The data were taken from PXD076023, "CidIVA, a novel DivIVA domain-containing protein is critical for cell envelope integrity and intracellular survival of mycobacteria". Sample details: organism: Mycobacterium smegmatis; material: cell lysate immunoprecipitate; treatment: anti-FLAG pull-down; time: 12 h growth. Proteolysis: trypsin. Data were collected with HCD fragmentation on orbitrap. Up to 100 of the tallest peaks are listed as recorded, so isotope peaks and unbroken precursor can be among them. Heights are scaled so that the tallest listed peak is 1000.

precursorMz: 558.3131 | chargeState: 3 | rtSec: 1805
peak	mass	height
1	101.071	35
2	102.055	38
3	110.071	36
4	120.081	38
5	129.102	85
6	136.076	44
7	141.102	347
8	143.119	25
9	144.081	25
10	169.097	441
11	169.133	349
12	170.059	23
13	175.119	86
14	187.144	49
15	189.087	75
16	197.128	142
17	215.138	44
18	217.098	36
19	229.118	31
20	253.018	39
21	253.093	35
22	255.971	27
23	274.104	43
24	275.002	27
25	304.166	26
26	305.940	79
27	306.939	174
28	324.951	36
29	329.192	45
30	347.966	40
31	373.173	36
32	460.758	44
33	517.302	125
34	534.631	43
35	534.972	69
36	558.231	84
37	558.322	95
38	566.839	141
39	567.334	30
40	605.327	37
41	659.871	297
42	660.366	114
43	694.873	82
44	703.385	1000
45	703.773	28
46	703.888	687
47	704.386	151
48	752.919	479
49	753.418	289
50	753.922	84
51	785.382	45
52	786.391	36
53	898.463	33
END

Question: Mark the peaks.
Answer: 175.119 y1 +R, 329.192 y3 +PG, 460.758 y8++, 517.302 y9++ +I, 566.839 y10++ +V, 659.871 y12++ +GE, 703.385 y13++ +S, 752.919 y14++ +V, 534.631 y15+++ +P, 169.097 b2 +AP, 605.327 y5-NH3, 694.873 y13-NH3++, 141.102 a2, 169.133 PV-CO internal, 197.128 PV internal, 229.118 EV internal, 274.104 SGE internal, 373.173 VSGE internal, 101.071 Q immonium, 102.055 E immonium, 110.071 H immonium, 703.888 y13++ isotope, 704.386 y13++ 2nd isotope, 753.418 y14++ isotope, 753.922 y14++ 2nd isotope

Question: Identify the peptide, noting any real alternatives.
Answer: APVSGEVIAVQHRPGR, probability 99%